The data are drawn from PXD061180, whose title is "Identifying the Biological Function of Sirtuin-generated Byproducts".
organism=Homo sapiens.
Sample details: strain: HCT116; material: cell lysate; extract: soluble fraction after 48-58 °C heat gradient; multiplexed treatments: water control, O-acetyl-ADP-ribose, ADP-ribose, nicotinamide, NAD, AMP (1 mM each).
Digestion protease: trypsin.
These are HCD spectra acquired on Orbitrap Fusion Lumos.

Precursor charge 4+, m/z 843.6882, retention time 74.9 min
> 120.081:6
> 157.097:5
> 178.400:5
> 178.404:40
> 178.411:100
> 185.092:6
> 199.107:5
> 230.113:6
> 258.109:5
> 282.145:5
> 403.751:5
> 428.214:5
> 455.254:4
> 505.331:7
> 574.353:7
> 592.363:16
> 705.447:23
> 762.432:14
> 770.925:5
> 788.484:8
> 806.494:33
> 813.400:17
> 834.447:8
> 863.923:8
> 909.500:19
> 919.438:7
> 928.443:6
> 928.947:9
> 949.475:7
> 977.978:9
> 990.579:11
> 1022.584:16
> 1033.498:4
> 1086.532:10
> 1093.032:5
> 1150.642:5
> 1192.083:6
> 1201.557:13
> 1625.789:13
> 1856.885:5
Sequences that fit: {"[TMTpro]-TVSLTPSPTTQVETPDLVDHDNTSPLFR": 0.90}
Molecular formula: C141[13C]7H236N36[15N]2O51
Calculated mass: 3370.7217 Da
From protein: Tyrosine-protein phosphatase non-receptor type 12 (PTPN12, Q05209)
Organism: Homo sapiens
Measured neutral mass: 3370.724 Da
Order not shown by the fragments: T1-V2, P6-S7, P8-Q11, P15-V18, N22-R28
Explained peaks:
| m/z | ion |
|---|---|
| 806.494 | b5 |
| 705.447 | b4 |
| 813.400 | y14 2+ |
| 592.363 | b3 |
| 1201.557 | y10 |
| 1625.789 | y14 |
| 990.579 | b7 |
| 1086.532 | y9 |
| 928.947 | y16 2+ isotope |
| 977.978 | y17 2+ |
| 788.484 | b5-H2O |
| 834.447 | y7 |
| 863.923 | y15 2+ |
| 505.331 | b2 |
| 949.475 | y8 |
| 919.438 | y16-H2O 2+ |
| 574.353 | b3-H2O |
| 185.092 | internal-PS |
| 928.443 | y16 2+ |
| 120.081 | Imm-F |
| 230.113 | internal-TQ |
| 282.145 | internal-PSP |
| 199.107 | internal-TP |
| 428.214 | internal-PTTQ |
| 157.097 | internal-PS-CO |
| 1033.498 | y18-NH3 2+ |